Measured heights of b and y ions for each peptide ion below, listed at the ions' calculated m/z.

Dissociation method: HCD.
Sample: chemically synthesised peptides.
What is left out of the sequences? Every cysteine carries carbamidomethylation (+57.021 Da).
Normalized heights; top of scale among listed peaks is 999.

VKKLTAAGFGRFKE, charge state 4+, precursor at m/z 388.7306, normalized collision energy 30
mz=148.060 int=438 y1,
mz=228.171 int=94 b2,
mz=235.178 int=23 b4(2+),
mz=276.155 int=96 y2,
mz=285.702 int=40 b5(2+),
mz=318.677 int=205 y5(2+),
mz=321.221 int=54 b6(2+),
mz=356.266 int=38 b3,
mz=356.739 int=13 b7(2+),
mz=361.858 int=18 y10(3+),
mz=377.233 int=30 b11(3+),
mz=385.250 int=20 b8(2+),
mz=392.211 int=355 y6(2+),
mz=420.722 int=999 y7(2+),
mz=423.224 int=37 y3,
mz=442.251 int=140 y12(3+),
mz=456.240 int=938 y8(2+),
mz=469.350 int=61 b4,
mz=484.949 int=437 y13(3+),
mz=491.759 int=411 y9(2+),
mz=542.283 int=249 y10(2+),
mz=579.325 int=45 y4,
mz=598.825 int=243 y11(2+),
mz=636.346 int=797 y5,
mz=641.434 int=27 b6,
mz=662.872 int=288 y12(2+),
mz=783.415 int=243 y6,
mz=840.436 int=600 y7,
mz=911.473 int=247 y8,
mz=982.510 int=127 y9,
mz=1083.558 int=68 y10,
mz=1196.642 int=23 y11

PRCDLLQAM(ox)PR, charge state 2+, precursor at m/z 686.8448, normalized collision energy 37
mz=175.119 int=666 y1,
mz=254.161 int=548 b2,
mz=272.172 int=577 y2,
mz=442.226 int=341 b7(2+),
mz=477.745 int=86 b8(2+),
mz=529.219 int=999 b4,
mz=638.318 int=71 y10(2+),
mz=642.303 int=126 b5,
mz=731.387 int=91 y6,
mz=755.387 int=231 b6,
mz=883.445 int=309 b7,
mz=954.483 int=545 b8,
mz=1101.518 int=113 b9

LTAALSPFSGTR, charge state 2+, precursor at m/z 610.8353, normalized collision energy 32
mz=175.119 int=33 y1,
mz=215.139 int=187 b2,
mz=276.167 int=5 y2,
mz=286.176 int=101 b3,
mz=332.674 int=91 y6(2+),
mz=333.188 int=31 y3,
mz=357.213 int=255 b4,
mz=376.190 int=35 y7(2+),
mz=420.220 int=39 y4,
mz=432.732 int=5 y8(2+),
mz=470.297 int=35 b5,
mz=557.329 int=17 b6,
mz=567.289 int=35 y5,
mz=664.341 int=819 y6,
mz=751.373 int=999 y7,
mz=864.457 int=517 y8,
mz=935.495 int=297 y9,
mz=1006.532 int=456 y10,
mz=1107.579 int=66 y11

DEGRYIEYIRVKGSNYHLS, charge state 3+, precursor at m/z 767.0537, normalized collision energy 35
mz=106.050 int=34 y1,
mz=110.071 int=999 immonium H,
mz=219.134 int=75 y2,
mz=245.077 int=36 b2,
mz=302.098 int=14 b3,
mz=356.193 int=114 y3,
mz=458.199 int=43 b4,
mz=648.323 int=77 b10(2+),
mz=718.886 int=21 y12(2+),
mz=734.347 int=31 b6,
mz=761.904 int=26 b12(2+),
mz=790.415 int=29 b13(2+),
mz=833.931 int=54 b14(2+),
mz=863.389 int=96 b7,
mz=890.952 int=182 b15(2+),
mz=972.484 int=226 b16(2+),
mz=1026.453 int=26 b8,
mz=1028.042 int=26 y17(2+),
mz=1041.014 int=55 b17(2+),
mz=1139.537 int=23 b9

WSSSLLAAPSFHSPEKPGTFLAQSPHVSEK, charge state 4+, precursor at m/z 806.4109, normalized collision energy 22
mz=147.113 int=15 y1,
mz=274.119 int=479 b2,
mz=361.151 int=46 b3,
mz=363.187 int=88 y3,
mz=448.183 int=60 b4,
mz=456.233 int=29 y8(2+),
mz=462.256 int=31 y4,
mz=561.267 int=267 b5,
mz=647.002 int=25 y18(3+),
mz=674.351 int=188 b6,
mz=686.338 int=56 b13(2+),
mz=696.367 int=125 y6,
mz=745.388 int=74 b7,
mz=747.716 int=35 b21(3+),
mz=749.388 int=102 y14(2+),
mz=771.395 int=65 b22(3+),
mz=783.400 int=72 y7,
mz=803.073 int=431 y22(3+),
mz=814.081 int=32 b23(3+),
mz=816.425 int=102 b8,
mz=826.752 int=514 y23(3+),
mz=850.431 int=966 y24(3+),
mz=888.126 int=999 y25(3+),
mz=911.458 int=106 y8,
mz=925.820 int=221 y26(3+),
mz=926.484 int=607 y17(2+),
mz=954.831 int=370 y27(3+),
mz=970.000 int=62 y18(2+),
mz=982.495 int=101 y9,
mz=983.842 int=515 y28(3+),
mz=1012.852 int=175 y29(3+),
mz=1026.177 int=117 b29(3+),
mz=1038.529 int=36 y19(2+),
mz=1095.579 int=67 y10,
mz=1204.106 int=92 y22(2+),
mz=1239.624 int=67 y23(2+)

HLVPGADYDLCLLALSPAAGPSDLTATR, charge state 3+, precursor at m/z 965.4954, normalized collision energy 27
mz=175.119 int=18 y1,
mz=251.150 int=98 b2,
mz=276.167 int=31 y2,
mz=347.204 int=27 y3,
mz=350.219 int=196 b3,
mz=427.214 int=5 b8(2+),
mz=430.727 int=22 y8(2+),
mz=448.251 int=26 y4,
mz=459.238 int=10 y9(2+),
mz=484.727 int=18 b9(2+),
mz=494.757 int=8 y10(2+),
mz=504.293 int=5 b5,
mz=530.275 int=7 y11(2+),
mz=541.269 int=90 b10(2+),
mz=561.336 int=63 y5,
mz=575.330 int=17 b6,
mz=578.801 int=447 y12(2+),
mz=621.285 int=186 b11(2+),
mz=622.318 int=152 y13(2+),
mz=676.362 int=14 y6,
mz=677.827 int=511 b12(2+),
mz=690.357 int=23 b7,
mz=734.369 int=461 b13(2+),
mz=763.394 int=9 y7,
mz=769.887 int=525 b14(2+),
mz=826.429 int=82 b15(2+),
mz=853.420 int=20 b8,
mz=860.447 int=168 y8,
mz=869.945 int=130 b16(2+),
mz=917.469 int=332 y9,
mz=918.472 int=119 b17(2+),
mz=953.990 int=6 b18(2+),
mz=968.447 int=57 b9,
mz=988.506 int=122 y10,
mz=989.509 int=50 b19(2+),
mz=1018.019 int=3 b20(2+),
mz=1059.543 int=64 y11,
mz=1081.531 int=78 b10,
mz=1156.596 int=999 y12,
mz=1241.562 int=103 b11,
mz=1243.628 int=397 y13,
mz=1273.134 int=10 y25(2+),
mz=1354.646 int=136 b12,
mz=1356.712 int=127 y14,
mz=1427.749 int=65 y15,
mz=1467.730 int=46 b13,
mz=1538.767 int=70 b14,
mz=1651.851 int=55 b15,
mz=1738.883 int=69 b16

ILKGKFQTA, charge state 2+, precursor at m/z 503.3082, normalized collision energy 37
mz=191.103 int=256 y2,
mz=227.175 int=155 b2,
mz=319.161 int=53 y3,
mz=390.224 int=238 y7(2+),
mz=446.766 int=115 y8(2+),
mz=466.230 int=28 y4,
mz=594.325 int=56 y5,
mz=651.346 int=513 y6,
mz=779.441 int=999 y7,
mz=892.525 int=200 y8

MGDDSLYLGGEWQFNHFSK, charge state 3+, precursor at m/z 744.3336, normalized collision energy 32
mz=147.113 int=370 y1,
mz=189.069 int=452 b2,
mz=234.145 int=355 y2,
mz=304.096 int=231 b3,
mz=381.213 int=291 y3,
mz=419.123 int=266 b4,
mz=454.225 int=94 y7(2+),
mz=506.155 int=141 b5,
mz=518.272 int=644 y4,
mz=547.264 int=315 y8(2+),
mz=619.239 int=132 b6,
mz=632.315 int=288 y5,
mz=640.296 int=139 y10(2+),
mz=668.807 int=494 y11(2+),
mz=725.349 int=416 y12(2+),
mz=779.383 int=765 y6,
mz=782.303 int=87 b7,
mz=806.881 int=298 y13(2+),
mz=863.423 int=170 y14(2+),
mz=907.442 int=515 y7,
mz=1050.477 int=96 y18(2+),
mz=1093.521 int=253 y8,
mz=1222.564 int=117 y9,
mz=1279.585 int=216 y10,
mz=1336.607 int=999 y11,
mz=1449.691 int=385 y12,
mz=1612.754 int=191 y13